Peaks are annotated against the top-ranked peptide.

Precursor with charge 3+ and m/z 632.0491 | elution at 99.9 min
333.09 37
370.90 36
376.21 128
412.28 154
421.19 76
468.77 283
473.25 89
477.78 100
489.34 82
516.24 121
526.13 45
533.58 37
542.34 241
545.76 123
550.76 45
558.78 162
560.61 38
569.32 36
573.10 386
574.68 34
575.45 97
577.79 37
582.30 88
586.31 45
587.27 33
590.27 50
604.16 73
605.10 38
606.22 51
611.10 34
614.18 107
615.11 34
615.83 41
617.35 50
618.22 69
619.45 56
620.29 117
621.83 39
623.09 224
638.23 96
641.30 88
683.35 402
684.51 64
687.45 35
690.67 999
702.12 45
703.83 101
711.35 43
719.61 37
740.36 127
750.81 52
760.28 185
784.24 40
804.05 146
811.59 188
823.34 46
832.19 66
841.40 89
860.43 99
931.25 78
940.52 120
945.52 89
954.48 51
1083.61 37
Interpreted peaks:
586.31  y5
683.35  y6 +P
811.59  y7 +Q
940.52  y8 +E
577.79  y10²⁺ +TL
641.30  b4
740.36  b5 +V
841.40  b6 +T
954.48  b7 +L
477.78  b7²⁺
1083.61  b8 +E
690.67  b11²⁺ +QPA
804.05  b13²⁺ +NL
860.43  b14²⁺ +L
412.28  b2-NH3
468.77  b7-H2O²⁺
542.34  b3 or b8²⁺
684.51  y6 M+1
Peptide call: (tmt)-QALVVTLEQPANLLR
Chance of being right: 99%
Modifications: a TMT 6/10/11-plex tag on the N-terminus | Molecular formula: C82[13C]4H149N22[15N]O24 | Calculated monoisotopic mass: 1893.1250 Da | Mass error: +0.2 ppm | Backbone bonds with an ion: 10 of 14 | Protein match: Eukaryotic translation initiation factor 4 gamma 1 (Eif4g1, Q6NZJ6) | Position in protein: 1529-1543 | Cleavage: one end was not made by the enzyme | Stretches of unproven order: Q1-V4, N12-L13

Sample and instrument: Source species: Mus musculus. Experimental condition: material: liver; strain: Collaborative Cross inbred strains (mixed); mixed: 10 Collaborative Cross mice of both sexes plus pooled reference channel. Peptides were produced with trypsin as the protease. Instrument used: Orbitrap Fusion Lumos. Fragmentation used: CID. MS2 resolution: low (0.5 m/z tolerance).